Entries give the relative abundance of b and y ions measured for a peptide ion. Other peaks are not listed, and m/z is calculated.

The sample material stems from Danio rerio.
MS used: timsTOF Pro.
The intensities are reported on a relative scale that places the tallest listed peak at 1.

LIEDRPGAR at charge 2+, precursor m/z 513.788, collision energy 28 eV
913.485;0.04 <y8>,852.457;0.19 <b8>,800.401;0.25 <y7>,781.420;0.04 <b7>,671.358;0.04 <y6>,627.346;0.10 <b5>,556.331;0.10 <y5>,471.245;0.17 <b4>,
400.230;1.00 <y4>,303.178;0.23 <y3>,246.156;0.21 <y2>,227.175;0.16 <b2>

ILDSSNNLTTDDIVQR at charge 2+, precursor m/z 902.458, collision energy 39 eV
1288.649;0.35 <y11>,1174.606;0.11 <y10>,1060.563;0.11 <y9>,958.484;0.31 <b9>,947.479;0.36 <y8>,857.436;0.12 <b8>,846.432;0.44 <y7>,745.384;0.38 <y6>,
744.352;0.12 <b7>,630.357;0.27 <y5>,630.309;0.46 <b6>,516.266;0.64 <b5>,515.330;0.40 <y4>,429.234;0.34 <b4>,402.246;1.00 <y3>,342.202;0.75 <b3>,
303.178;0.55 <y2>,227.175;0.18 <b2>

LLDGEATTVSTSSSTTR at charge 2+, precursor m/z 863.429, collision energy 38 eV
1499.682;0.11 <y15>,1327.634;0.26 <y13>,1198.591;0.10 <y12>,1175.579;0.10 <b12>,1127.554;0.49 <y11>,1026.506;0.10 <y10>,925.458;0.16 <y9>,900.467;0.28 <b9>,
826.390;0.76 <y8>,801.399;0.39 <b8>,739.358;0.12 <y7>,700.351;0.20 <b7>,638.310;0.22 <y6>,599.304;1.00 <b6>,551.278;0.45 <y5>,528.266;0.10 <b5>,
464.246;0.22 <y4>,399.224;0.42 <b4>,377.214;0.51 <y3>,342.202;0.79 <b3>,276.167;0.53 <y2>

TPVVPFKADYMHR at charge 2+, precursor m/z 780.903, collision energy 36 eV
1164.562;0.16 <y9>,1067.509;0.18 <y8>,955.525;0.74 <b9>,920.441;0.16 <y7>,721.309;0.42 <y5>,606.282;0.46 <y4>,397.245;0.84 <b4>,312.178;1.00 <y2>,
298.176;0.82 <b3>

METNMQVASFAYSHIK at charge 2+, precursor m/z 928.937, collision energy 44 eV
1596.784;0.02 <y14>,1495.736;0.01 <y13>,1381.693;0.01 <y12>,1373.586;0.01 <b12>,1250.653;0.07 <y11>,1210.523;0.01 <b11>,1139.486;0.05 <b10>,1122.594;0.11 <y10>,
1023.526;1.00 <y9>,992.418;0.05 <b9>,952.489;0.15 <y8>,905.386;0.14 <b8>,865.457;0.11 <y7>,834.348;0.07 <b7>,735.280;0.18 <b6>,718.388;0.06 <y6>,
647.351;0.27 <y5>,607.221;0.23 <b5>,484.288;0.04 <y4>,476.181;0.07 <b4>,397.256;0.09 <y3>,362.138;0.13 <b3>,261.090;0.01 <b2>,260.197;0.07 <y2>